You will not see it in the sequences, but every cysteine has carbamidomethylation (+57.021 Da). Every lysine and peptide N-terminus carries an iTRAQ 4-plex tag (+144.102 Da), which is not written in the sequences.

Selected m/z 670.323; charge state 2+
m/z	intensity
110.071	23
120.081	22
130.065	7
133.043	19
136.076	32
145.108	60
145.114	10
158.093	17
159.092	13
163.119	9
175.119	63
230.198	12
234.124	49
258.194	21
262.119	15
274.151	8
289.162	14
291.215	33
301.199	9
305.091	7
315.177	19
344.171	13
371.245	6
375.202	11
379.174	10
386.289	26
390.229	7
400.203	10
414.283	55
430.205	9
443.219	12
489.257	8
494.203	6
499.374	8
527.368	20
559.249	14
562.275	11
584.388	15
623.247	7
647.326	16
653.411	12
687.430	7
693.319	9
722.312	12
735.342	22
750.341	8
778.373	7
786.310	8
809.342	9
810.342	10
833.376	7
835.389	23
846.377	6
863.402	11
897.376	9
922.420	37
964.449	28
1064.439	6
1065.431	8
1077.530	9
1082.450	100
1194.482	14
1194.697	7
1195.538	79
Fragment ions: immonium C(cam) (133.043), tag ion (145.108), y1-17 (158.093), immonium W (159.092), y1 (175.119), a1 (230.198), b1 (258.194), int. CSG (305.091), y2-17 (344.171), a2 (390.229), y3 (489.257), b4 (562.275), y5 (647.326), b5 (693.319), b6 (750.341), y6 (778.373), b7-18 (833.376), y7 (835.389), y8 (922.420), y9-18 (1064.439), y9-17 (1065.431), y9 (1082.450)
Top hit: ICSGMGTQWR
Probability correct: 99%
PTMs: only the fixed ones | Elemental formula: C53[13C]3H90N17[15N]O16S2 | Calculated monoisotopic mass: 1338.6295 Da | Intensity explained: 40% | Cleavages seen: 8 of 9 | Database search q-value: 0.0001 | Source protein: Fatty acid synthase (Fasn, P19096) | Position in protein: 495-504 | Species: Mus musculus | Neutral mass: 1338.631 Da | Peptide ends: one end was not made by the enzyme

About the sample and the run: The sample was prepared from Mus musculus. Conditions of this sample: material: sperm; itraq mix: Cmtm4 knockout and wild type. The digesting enzyme was trypsin. Tandem mass spectra were obtained on Q Exactive.